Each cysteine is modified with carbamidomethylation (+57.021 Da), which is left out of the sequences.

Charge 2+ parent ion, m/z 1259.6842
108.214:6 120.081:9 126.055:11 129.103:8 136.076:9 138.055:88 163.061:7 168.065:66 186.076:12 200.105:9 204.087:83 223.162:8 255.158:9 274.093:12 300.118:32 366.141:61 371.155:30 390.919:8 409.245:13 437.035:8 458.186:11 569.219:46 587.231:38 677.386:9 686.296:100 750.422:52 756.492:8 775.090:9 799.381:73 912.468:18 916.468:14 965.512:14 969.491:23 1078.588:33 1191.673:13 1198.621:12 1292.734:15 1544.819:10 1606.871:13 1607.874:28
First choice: (+43.01)-ADAASQVLLGSGLTILSQPLMYVK - 90%
Molecular formula: C112H188N28O35S
Matched intensity: 46%
Taxon: Homo sapiens
Residues whose order the peaks leave open: A1-Q6, S11-L13, S17-Q18, P19-M21, Y22-K24
Explained peaks: 686.30 is b7; 799.38 is b8; 750.42 is y6; 569.22 is b6-H2O; 587.23 is b6; 1078.59 is y9; 969.49 is b10; 912.47 is b9; 1292.73 is y11; 965.51 is y8; 1191.67 is y10; 1606.87 is y15; 409.25 is y3; 136.08 is imm. Y; 129.10 is y1-H2O

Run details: This one is from Homo sapiens. Recorded for this sample: material: cell line; strain: SKOV3IP1. Proteolysis: trypsin. The method of fragmentation was HCD.